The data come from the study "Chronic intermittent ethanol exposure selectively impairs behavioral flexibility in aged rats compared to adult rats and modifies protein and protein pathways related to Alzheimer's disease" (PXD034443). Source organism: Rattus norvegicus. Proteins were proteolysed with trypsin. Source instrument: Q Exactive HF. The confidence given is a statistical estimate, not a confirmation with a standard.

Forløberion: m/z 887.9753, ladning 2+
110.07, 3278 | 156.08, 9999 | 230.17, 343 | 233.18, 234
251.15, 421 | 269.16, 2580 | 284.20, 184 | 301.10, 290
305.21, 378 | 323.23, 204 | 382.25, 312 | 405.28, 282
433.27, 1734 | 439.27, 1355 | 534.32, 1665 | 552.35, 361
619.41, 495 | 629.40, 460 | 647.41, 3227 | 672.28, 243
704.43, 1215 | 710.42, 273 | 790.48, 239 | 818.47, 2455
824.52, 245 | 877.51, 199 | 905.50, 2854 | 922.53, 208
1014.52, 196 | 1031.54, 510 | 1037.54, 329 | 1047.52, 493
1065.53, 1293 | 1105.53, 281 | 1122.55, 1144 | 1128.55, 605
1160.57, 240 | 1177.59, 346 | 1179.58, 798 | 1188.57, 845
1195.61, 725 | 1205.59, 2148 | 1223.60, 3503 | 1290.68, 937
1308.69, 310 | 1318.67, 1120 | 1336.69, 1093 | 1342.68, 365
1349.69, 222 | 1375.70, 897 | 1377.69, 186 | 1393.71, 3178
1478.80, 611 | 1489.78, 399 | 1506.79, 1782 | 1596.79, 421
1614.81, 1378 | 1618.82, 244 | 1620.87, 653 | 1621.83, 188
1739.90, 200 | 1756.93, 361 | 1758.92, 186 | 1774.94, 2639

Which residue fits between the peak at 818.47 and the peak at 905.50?
Subtraction gives 87.03, which matches the residue mass of serine (S) (87.03).

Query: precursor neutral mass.
Multiplying (m/z − 1.00728) by 2 gives a neutral mass of 1773.936 Da.

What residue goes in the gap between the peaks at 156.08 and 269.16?
Gap of 113.08 observed, consistent with residue mass 113.08 for leucine or isoleucine (L/I).

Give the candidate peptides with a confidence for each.
#1 (+304.21)-QTIGNSC(+57.02)GTIGLIH [0.99]

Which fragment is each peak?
{"110.07": "H immonium", "156.08": "y1", "251.15": "y2-H2O", "269.16": "y2", "284.20": "int. IGL", "305.21": "whole tag", "382.25": "y3", "405.28": "a1", "433.27": "b1", "439.27": "y4", "534.32": "b2", "552.35": "y5", "619.41": "a3", "629.40": "b3-H2O", "647.41": "b3", "704.43": "b4", "710.42": "y7", "790.48": "a5", "818.47": "b5", "877.51": "a6", "905.50": "b6", "1037.54": "a7", "1047.52": "b7-H2O", "1065.53": "b7", "1105.53": "b8-NH3", "1122.55": "b8", "1128.55": "y11", "1195.61": "a9", "1205.59": "b9-H2O", "1223.60": "b9", "1308.69": "a10", "1318.67": "b10-H2O", "1336.69": "b10", "1342.68": "y13", "1375.70": "b11-H2O", "1393.71": "b11", "1478.80": "a12", "1489.78": "b12-NH3", "1506.79": "b12", "1774.94": "precursor"}

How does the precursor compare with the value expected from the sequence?
Theory gives m/z 887.9757; the error is then -0.4 ppm.